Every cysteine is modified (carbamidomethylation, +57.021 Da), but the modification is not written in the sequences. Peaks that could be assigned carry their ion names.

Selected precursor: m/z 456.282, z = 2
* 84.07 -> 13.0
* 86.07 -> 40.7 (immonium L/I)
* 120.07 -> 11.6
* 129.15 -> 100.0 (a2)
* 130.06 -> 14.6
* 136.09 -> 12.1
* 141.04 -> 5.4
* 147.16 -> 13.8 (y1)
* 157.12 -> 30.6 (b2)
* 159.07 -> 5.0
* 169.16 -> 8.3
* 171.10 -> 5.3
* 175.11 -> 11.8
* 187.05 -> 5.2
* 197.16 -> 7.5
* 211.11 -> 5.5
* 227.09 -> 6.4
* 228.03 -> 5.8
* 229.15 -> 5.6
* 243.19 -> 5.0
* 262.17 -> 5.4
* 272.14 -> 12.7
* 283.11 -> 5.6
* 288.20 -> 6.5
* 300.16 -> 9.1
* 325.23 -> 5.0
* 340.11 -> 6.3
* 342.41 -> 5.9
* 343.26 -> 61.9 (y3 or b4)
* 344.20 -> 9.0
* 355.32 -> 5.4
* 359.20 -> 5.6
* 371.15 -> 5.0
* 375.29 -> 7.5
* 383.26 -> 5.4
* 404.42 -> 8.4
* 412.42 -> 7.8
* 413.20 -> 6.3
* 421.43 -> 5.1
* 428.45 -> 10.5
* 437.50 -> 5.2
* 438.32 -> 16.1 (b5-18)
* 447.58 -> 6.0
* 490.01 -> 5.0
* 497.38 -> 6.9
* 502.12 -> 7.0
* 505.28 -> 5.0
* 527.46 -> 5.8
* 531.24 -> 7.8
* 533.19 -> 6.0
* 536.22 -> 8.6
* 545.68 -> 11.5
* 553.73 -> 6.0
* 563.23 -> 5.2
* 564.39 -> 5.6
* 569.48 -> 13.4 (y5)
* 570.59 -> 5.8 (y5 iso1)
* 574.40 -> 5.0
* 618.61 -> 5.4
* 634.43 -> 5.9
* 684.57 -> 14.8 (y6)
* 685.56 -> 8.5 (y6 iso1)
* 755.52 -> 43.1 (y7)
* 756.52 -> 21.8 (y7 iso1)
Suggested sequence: GVADLLPVK [firm, 99%]
Calculated monoisotopic mass: 910.5488 Da; Explained intensity: 50%; Organism: Toxoplasma gondii; Stretches of unproven order: G1-V2, L5-V8

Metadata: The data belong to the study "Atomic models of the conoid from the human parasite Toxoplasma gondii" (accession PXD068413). The sample under study is from Toxoplasma gondii. Cryo-EM structures of the Toxoplasma gondii conoid complexes were determined and conoid proteins identified. Proteomics of isolated conoid preparations (gel-separated, pooled sections) supported protein identification; a single run is deposited. Protease: trypsin. The mass spectrometer used for acquisition was Orbitrap Eclipse. Fragment m/z values are accurate only to about 0.5.